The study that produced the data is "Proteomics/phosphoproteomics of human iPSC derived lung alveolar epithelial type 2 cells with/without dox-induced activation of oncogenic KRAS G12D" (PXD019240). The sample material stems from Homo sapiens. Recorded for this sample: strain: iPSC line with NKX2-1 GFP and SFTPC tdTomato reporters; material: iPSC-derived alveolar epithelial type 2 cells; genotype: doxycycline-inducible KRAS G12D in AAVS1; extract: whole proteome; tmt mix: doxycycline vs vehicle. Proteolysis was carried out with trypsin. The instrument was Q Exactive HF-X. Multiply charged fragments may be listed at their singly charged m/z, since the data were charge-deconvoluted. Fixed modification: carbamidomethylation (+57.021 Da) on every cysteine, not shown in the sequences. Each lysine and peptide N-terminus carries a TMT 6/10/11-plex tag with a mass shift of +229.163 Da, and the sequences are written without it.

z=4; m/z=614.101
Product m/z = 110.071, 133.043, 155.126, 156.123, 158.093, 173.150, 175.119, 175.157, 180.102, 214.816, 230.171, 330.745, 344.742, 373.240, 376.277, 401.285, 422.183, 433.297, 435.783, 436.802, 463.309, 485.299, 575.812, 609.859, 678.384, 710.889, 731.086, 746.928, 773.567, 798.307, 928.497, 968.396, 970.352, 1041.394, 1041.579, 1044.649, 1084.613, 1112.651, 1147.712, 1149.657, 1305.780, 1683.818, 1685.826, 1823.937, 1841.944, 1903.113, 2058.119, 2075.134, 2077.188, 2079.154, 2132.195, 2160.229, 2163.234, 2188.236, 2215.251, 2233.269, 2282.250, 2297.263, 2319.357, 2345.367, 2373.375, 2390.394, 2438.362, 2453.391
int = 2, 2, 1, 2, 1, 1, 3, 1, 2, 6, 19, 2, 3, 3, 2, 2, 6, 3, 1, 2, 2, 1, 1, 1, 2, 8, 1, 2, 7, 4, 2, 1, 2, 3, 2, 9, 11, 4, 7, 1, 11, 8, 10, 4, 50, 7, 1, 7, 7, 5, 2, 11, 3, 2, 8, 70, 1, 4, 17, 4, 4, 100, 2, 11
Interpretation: M[Oxidation]NNKADGTPKTESK - 0.90
PTMs: oxidation on M1
Calculated monoisotopic mass: 2452.3767 Da
Intensity explained: 14%
Bond coverage: 5 of 13
Protein's organism: Homo sapiens
Neutral mass: 2452.375 Da
Residues the ladder does not order: N2-D6, G7-T8, P9-E12
Fragment ions: 376.277: y1, 463.309: y2, 1147.712: y6, 1305.780: y8, 2077.188: y13, 1084.613: b6-CH4SO, 2453.391: prec, 230.171: cleaved tag